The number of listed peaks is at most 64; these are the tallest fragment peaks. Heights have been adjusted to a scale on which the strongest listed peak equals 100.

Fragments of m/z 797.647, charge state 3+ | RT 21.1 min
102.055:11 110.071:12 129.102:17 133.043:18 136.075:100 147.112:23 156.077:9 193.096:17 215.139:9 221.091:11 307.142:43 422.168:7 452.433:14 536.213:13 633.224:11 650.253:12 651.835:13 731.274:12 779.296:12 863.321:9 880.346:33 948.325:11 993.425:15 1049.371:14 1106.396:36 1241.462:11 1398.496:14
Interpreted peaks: 147.112 y1 | 307.142 y2 | 422.168 y3 | 536.213 y4 | 650.253 y5 | 779.296 y6 | 880.346 y7 | 993.425 y8 | 731.274 b6 | 948.325 b8 | 1049.371 b9 | 1106.396 b10 | 1398.496 b12 | 129.102 y1-H2O | 633.224 y5-NH3 | 863.321 y7-NH3 | 133.043 a1 | 193.096 internal GY-CO | 215.139 internal LT | 221.091 internal GY | 102.055 immonium E | 136.075 immonium Y
First choice: C[Carbamidomethyl]Q[Ammonia-loss]RESSC[Carbamidomethyl]GTGYELTENNDC[Carbamidomethyl]K
Confidence: 0.70
Alternatives: none
Neutral mass: 2389.919 Da

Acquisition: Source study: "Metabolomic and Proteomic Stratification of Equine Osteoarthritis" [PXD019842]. The sample is from Equus caballus. The sample: material: synovial fluid; extract: ProteoMiner depleted. The proteins underwent trypsin digestion. Mass spectrometer used: Q Exactive.